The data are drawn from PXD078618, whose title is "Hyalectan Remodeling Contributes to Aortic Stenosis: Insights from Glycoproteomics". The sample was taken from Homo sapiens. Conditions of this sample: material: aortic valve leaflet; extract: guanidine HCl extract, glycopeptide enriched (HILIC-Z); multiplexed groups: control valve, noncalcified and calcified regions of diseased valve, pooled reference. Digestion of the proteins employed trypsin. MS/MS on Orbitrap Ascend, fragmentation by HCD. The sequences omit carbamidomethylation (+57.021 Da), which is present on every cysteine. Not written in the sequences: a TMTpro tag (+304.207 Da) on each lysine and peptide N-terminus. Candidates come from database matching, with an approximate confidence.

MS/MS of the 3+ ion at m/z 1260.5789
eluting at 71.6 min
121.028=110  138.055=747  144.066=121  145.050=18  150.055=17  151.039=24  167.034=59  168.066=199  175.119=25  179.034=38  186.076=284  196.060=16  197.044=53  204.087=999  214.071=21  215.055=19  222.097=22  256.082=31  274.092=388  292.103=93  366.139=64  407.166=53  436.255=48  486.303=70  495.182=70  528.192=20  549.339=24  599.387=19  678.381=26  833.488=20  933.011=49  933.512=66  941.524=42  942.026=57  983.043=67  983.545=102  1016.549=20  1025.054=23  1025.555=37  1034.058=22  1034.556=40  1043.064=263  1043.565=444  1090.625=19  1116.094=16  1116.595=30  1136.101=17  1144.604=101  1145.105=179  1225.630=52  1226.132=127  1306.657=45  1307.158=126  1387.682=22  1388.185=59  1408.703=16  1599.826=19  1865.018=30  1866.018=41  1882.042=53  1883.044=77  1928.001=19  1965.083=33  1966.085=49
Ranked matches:
* MIEN[Glycan:HexNAc4Hex4Fuc1NeuAc1]GSLSFLPTLR: 0.90
Mods: an N-glycan of composition HexNAc4Hex4Fuc1NeuAc1 on N4 | Chemical formula: C151[13C]7H260N24[15N]2O76S | Explained intensity: 80% | Bonds covered: 8 of 13 | Species: Homo sapiens | Order not fixed by the main ion series: G5-L7, S8-F9, P11-L13
Matched peaks: 204.087 oxonium HexNAc; 138.055 oxonium HexNAc fragment; 1043.565 Y1++ iso1; 274.092 oxonium NeuAc-H2O; 186.076 oxonium HexNAc-H2O; 1043.064 Y1++; 168.066 oxonium HexNAc-2H2O; 1145.105 Y2++ iso1; 1226.132 Y3++ iso1; 1307.158 Y4++ iso1; 144.066 oxonium HexNAc fragment; 1144.604 Y2++; 292.103 oxonium NeuAc; 1883.044 Y0 iso1; 486.303 y4; 366.139 oxonium HexHexNAc; 1388.185 Y5++ iso1; 942.026 Y0++ iso1; 1882.042 Y0; 1225.630 Y3++; 436.255 b1; 1306.657 Y4++; 941.524 Y0++; 1116.595 Y1+Fuc++ iso1; 678.381 b3; 175.119 y1; 549.339 b2; 1387.682 Y5++; 528.192 oxonium Hex2HexNAc; 833.488 y7; 1090.625 y10; 599.387 y5; 1116.094 Y1+Fuc++